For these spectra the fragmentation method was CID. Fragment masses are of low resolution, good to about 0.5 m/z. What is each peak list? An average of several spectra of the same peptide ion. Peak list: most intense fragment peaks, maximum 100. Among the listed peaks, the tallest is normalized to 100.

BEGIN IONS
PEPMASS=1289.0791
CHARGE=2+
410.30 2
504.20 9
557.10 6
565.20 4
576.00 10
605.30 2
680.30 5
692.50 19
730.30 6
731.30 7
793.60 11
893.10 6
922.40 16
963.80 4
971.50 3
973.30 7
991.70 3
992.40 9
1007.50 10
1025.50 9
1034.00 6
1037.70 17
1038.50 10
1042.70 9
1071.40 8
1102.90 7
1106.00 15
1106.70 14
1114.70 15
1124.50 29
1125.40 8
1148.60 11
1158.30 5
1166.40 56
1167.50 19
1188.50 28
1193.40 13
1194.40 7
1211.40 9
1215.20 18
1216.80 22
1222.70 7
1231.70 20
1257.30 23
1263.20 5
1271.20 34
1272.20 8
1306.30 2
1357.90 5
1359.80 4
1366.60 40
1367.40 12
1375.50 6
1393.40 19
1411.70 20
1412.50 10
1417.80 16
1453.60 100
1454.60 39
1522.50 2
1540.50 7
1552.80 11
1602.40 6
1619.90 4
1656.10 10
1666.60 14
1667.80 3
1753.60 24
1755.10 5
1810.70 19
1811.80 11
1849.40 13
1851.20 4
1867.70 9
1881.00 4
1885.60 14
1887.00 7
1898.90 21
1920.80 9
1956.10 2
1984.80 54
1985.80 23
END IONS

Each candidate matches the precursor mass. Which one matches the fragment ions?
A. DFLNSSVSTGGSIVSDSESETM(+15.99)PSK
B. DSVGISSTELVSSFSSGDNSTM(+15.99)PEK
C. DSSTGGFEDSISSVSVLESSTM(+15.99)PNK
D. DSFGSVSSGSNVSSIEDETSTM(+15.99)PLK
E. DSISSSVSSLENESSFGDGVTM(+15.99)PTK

Candidate D: DSFGSVSSGSNVSSIEDETSTM(+15.99)PLK. Count of matched b and y ions: 2 for A, 2 for B, 3 for C, 26 for D and 6 for E.

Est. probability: 99%
Peak assignments:
1453.60 → y13
1166.40 → y10
1984.80 → y19
1366.60 → y12
1454.60 → y13 M+1
1124.50 → b12
1753.60 → y16
1985.80 → y19 M+1
1231.70 → y24++
1411.70 → b15
1167.50 → y10 M+1
692.50 → y6
1810.70 → y17
922.40 → y8
1114.70 → y22++
1885.60 → b19
1666.60 → y15
1193.40 → b13-H2O
1367.40 → y12 M+1
793.60 → y7
1811.80 → y17 M+1
1552.80 → y14
1148.60 → y10-H2O
1007.50 → b11-H2O
1412.50 → b15 M+1
504.20 → y4
1025.50 → b11
1211.40 → b13
1042.70 → y20++
1867.70 → b19-H2O
1125.40 → b12 M+1
1222.70 → y24-H2O++
1540.50 → b16
680.30 → b7
565.20 → a6
1522.50 → b16-H2O
605.30 → y5